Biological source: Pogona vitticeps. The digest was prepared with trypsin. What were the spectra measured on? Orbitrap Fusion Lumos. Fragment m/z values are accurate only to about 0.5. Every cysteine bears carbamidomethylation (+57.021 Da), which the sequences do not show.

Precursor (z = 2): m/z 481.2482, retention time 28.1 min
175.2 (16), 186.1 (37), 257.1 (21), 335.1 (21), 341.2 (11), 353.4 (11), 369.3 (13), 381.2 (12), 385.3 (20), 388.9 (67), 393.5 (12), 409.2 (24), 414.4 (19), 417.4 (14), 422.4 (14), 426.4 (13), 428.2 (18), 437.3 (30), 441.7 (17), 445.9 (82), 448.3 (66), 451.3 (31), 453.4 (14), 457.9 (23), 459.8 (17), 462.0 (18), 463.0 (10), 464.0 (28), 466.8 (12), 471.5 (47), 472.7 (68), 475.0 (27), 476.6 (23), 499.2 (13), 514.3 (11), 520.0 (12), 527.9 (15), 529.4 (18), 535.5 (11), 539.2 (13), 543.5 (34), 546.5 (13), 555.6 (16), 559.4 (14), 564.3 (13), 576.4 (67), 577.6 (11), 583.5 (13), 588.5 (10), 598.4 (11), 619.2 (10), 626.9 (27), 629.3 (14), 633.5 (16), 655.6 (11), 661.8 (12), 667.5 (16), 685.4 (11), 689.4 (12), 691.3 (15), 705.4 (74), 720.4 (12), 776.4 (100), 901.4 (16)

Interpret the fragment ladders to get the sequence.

Precursor m/z 481.2482, charge 2+, neutral mass 960.482 Da.

Start at 19.018 (water plus a proton) and follow the y series from the C-terminus:
y1 175.2: +156.2 = R
y2 335.1: +159.9 = C(+57.02)
y3 448.3: +113.2 = L/I
y4 576.4: +128.1 = K/Q
y5 705.4: +129.0 = E
y6 776.4: +71.0 = A
What remains between the final y ion and the whole peptide (MH+)? 185.1 = a mass that would fit A + N, or G + K/Q

We read the b series from the N-terminus, starting from a proton (1.007):
b2 186.1: +185.1 = a mass that would fit A + N, or G + K/Q
b3 257.1: +71.0 = A
b5 514.3: +257.2 = a mass that would fit A + W, or C(+57.02) + P, or E + K/Q, or R + T
From the end of the b ladder to the whole peptide (MH+, less water): 429.2 = unidentified residues

These singly charged ions give only part of the sequence: <185.1>AE(K/Q)LCR. L stands for leucine or isoleucine, which have the same mass.

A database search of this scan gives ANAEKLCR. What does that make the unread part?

AN accounts for the 185.1 gap (calc. 185.080).
The peptide's calculated mass is 960.481 Da.

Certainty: 0.99
Explained peaks:
175.2	y(1)
335.1	y(2)
448.3	y(3)
576.4	y(4)
705.4	y(5)
353.4	y(5)++
776.4	y(6)
388.9	y(6)++
445.9	y(7)++
186.1	b(2)
257.1	b(3)
514.3	b(5)
472.7	precursor-H2O++
577.6	y(4) 13C